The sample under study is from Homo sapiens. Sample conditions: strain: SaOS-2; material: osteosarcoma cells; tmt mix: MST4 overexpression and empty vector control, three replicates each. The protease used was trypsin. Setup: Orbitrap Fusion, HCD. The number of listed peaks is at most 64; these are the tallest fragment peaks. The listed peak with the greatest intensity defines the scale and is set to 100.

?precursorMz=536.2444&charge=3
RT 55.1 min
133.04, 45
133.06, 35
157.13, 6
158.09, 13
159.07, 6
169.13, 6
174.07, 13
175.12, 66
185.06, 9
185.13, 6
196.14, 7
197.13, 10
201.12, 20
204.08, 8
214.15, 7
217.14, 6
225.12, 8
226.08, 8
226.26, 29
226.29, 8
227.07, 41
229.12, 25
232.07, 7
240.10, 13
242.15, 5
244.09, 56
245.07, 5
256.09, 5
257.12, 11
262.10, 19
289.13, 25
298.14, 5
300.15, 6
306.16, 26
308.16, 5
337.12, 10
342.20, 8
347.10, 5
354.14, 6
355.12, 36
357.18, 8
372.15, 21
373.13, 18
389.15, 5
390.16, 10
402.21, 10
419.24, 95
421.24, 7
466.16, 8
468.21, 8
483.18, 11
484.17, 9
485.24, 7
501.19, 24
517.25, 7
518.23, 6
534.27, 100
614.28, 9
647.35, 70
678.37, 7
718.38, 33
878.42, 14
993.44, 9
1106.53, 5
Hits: {"[Acetyl]-SDQQLDC[Carbamidomethyl]ALDLMR": "secure, 99%"}
PTMs: acetylation on the N-terminus and carbamidomethylation on C7
Calculated mass: 1605.7127 Da
Backbone bonds with an ion: 11 of 12
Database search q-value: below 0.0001
Precursor neutral mass: 1605.711 Da
Ions assigned:
133.04, 45 [C(cam) immonium]
133.06, 35 [unknown]
157.13, 6 [int AL-28]
158.09, 13 [y1-17]
159.07, 6 [unknown]
169.13, 6 [unknown]
174.07, 13 [unknown]
175.12, 66 [y1]
185.06, 9 [unknown]
185.13, 6 [int AL]
196.14, 7 [unknown]
197.13, 10 [unknown]
201.12, 20 [int LD-28]
204.08, 8 [int C[Carbamidomethyl]A-28]
214.15, 7 [int QL-28]
217.14, 6 [unknown]
225.12, 8 [unknown]
226.08, 8 [unknown]
226.26, 29 [unknown]
226.29, 8 [unknown]
227.07, 41 [b2-18]
229.12, 25 [int LD]
232.07, 7 [int C[Carbamidomethyl]A]
240.10, 13 [unknown]
242.15, 5 [int QL]
244.09, 56 [int DQ]
245.07, 5 [b2]
256.09, 5 [unknown]
257.12, 11 [int QQ]
262.10, 19 [unknown]
289.13, 25 [y2-17]
298.14, 5 [unknown]
300.15, 6 [int ALD]
306.16, 26 [y2]
308.16, 5 [unknown]
337.12, 10 [unknown]
342.20, 8 [int LDL]
347.10, 5 [int DC[Carbamidomethyl]A]
354.14, 6 [unknown]
355.12, 36 [b3-18]
357.18, 8 [int QLD]
372.15, 21 [int DQQ]
373.13, 18 [b3]
389.15, 5 [int LDC[Carbamidomethyl]]
390.16, 10 [unknown]
402.21, 10 [y3-17]
419.24, 95 [y3]
421.24, 7 [unknown]
466.16, 8 [unknown]
468.21, 8 [unknown]
483.18, 11 [b4-18]
484.17, 9 [unknown]
485.24, 7 [int DQQL]
501.19, 24 [b4]
517.25, 7 [y4-17]
518.23, 6 [unknown]
534.27, 100 [y4]
614.28, 9 [b5]
647.35, 70 [y5]
678.37, 7 [unknown]
718.38, 33 [y6]
878.42, 14 [y7]
993.44, 9 [y8]
1106.53, 5 [y9]